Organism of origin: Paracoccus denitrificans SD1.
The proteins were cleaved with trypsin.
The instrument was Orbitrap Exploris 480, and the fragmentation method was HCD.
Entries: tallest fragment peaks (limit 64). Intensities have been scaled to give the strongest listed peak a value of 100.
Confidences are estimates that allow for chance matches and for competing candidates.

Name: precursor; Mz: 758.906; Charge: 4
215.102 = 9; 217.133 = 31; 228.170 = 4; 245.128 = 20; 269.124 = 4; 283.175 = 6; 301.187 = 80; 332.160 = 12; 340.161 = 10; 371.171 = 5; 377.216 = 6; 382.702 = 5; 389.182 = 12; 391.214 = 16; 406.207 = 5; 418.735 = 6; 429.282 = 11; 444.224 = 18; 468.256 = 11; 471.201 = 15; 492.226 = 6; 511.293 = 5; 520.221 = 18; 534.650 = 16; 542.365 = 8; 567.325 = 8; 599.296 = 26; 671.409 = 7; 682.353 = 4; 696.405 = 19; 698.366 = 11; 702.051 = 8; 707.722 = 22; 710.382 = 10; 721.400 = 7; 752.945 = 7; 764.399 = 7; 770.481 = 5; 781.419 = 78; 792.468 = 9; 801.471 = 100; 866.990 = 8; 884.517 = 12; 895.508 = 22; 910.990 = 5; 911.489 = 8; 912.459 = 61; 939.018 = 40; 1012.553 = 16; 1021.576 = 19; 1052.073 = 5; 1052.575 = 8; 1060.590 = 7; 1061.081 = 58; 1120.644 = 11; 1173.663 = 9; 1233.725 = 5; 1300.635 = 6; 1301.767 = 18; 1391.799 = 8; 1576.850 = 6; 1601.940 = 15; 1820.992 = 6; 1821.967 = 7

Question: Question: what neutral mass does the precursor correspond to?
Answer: 3031.595 Da, which is the difference m/z − 1.00728 multiplied by 4.

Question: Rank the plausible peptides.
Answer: VDVKPGNAMPFSGMPIGTIVHNVELKPGK
Assignment confidence: 0.99

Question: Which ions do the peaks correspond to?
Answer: [(215.102, "b2"), (217.133, "int PF-CO"), (228.170, "int VK"), (245.128, "int PF"), (269.124, "int PGN"), (283.175, "y3-H2O"), (301.187, "y3"), (332.160, "int PFS"), (340.161, "int PGNA"), (382.702, "b8-NH3++"), (389.182, "int PFSG"), (391.214, "b8++"), (429.282, "y4"), (471.201, "int PGNAM"), (511.293, "y9++"), (520.221, "int PFSGM"), (534.650, "y15+++"), (542.365, "y5"), (671.409, "y6"), (696.405, "y13++"), (707.722, "y20+++"), (710.382, "b7"), (752.945, "y14++"), (764.399, "b8-NH3"), (770.481, "y7"), (781.419, "b8"), (792.468, "y15-H2O++"), (801.471, "y15++"), (866.990, "y16++"), (884.517, "y8"), (895.508, "y17++"), (912.459, "b9"), (939.018, "y18++"), (1012.553, "y19++"), (1021.576, "y9"), (1052.073, "y20-H2O++"), (1052.575, "y20-NH3++"), (1061.081, "y20++"), (1120.644, "y10"), (1233.725, "y11"), (1300.635, "b13"), (1391.799, "y13"), (1601.940, "y15")]

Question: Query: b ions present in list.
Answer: b2, b7, b8, b9 and b13.